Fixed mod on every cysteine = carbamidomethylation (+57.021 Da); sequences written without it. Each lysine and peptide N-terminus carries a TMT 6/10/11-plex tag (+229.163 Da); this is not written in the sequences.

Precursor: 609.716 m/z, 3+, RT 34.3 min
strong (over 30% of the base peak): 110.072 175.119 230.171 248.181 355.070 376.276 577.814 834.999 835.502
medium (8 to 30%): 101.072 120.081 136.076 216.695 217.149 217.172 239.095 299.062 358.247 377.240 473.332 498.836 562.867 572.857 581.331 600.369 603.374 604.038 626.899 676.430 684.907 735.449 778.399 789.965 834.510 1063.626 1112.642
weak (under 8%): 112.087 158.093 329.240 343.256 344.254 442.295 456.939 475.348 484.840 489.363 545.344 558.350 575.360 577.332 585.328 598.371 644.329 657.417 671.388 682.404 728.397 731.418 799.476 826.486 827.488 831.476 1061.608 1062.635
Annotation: y1 175.119, y5 575.360, y7 831.476, y10 1112.642, y11 2+ 735.449, b2 2+ 358.247, b4 2+ 442.295, b5 2+ 498.836, b6 2+ 562.867, b7 2+ 626.899, b8 2+ 676.430, y1-NH3 158.093, precursor-NH3 3+ 604.038, imm. Q 101.072, imm. R-NH3 112.087, intact tag 230.171
Leading candidate: QKPALQQVLSTR - 90%
Mods: only the fixed ones
Chemical formula: C75[13C]8H145N21[15N]2O22
Theoretical neutral mass: 1826.1144 Da
Backbone bonds with an ion: 8 of 11
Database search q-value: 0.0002
Protein match: Mediator of RNA polymerase II transcription subunit 16 (Med16, A6K8V2)
Protein's organism: Rattus norvegicus
Observed mass: 1826.126 Da

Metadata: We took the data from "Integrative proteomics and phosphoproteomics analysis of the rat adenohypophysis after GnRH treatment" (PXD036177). Organism(s): Rattus norvegicus. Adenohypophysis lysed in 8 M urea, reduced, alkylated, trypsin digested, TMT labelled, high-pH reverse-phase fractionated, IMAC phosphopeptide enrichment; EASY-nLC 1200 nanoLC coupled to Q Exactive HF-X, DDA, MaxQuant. Conditions of this sample: material: adenohypophysis; multiplexed conditions: negative control and GnRH (gonadorelin) treated. Protein digestion was performed with trypsin. The method of fragmentation was HCD.